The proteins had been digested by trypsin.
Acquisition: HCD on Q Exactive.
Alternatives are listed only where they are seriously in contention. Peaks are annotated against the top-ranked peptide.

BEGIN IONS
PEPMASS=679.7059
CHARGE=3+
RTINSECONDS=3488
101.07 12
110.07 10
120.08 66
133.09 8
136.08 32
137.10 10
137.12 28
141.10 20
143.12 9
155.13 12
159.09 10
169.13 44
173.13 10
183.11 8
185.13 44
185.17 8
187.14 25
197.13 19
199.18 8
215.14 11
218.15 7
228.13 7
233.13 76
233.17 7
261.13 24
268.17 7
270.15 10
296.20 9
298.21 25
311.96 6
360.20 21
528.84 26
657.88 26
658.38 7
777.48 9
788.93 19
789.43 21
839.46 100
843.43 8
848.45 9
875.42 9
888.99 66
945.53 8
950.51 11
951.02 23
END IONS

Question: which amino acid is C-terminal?
Arginine, R.

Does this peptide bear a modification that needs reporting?
Yes, list oxidation on M1, a heavy SILAC label on R10 and a heavy SILAC label on R17.

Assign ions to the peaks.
{"185.13": "y1 +R[Label:13C(6)15N(4)]", "777.48": "y7", "528.84": "y9++ +LR[Label:13C(6)15N(4)]", "657.88": "y11++ +EE", "788.93": "y13++ +FD", "839.46": "y14++ +T", "888.99": "y15++ +V", "945.53": "y16++ +L", "261.13": "b2 +M[Oxidation]L", "360.20": "b3 +V", "197.13": "b2-CH4SO", "296.20": "b3-CH4SO", "233.13": "a2", "120.08": "F immonium", "789.43": "y13++ M+1"}

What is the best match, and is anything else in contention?
M[Oxidation]LVTFDEELR[Label:13C(6)15N(4)]PLPVSVR[Label:13C(6)15N(4)]
Confidence: 99%
Could also be: n/a

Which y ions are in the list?
y1, y7, y9, y11, y13, y14, y15 and y16.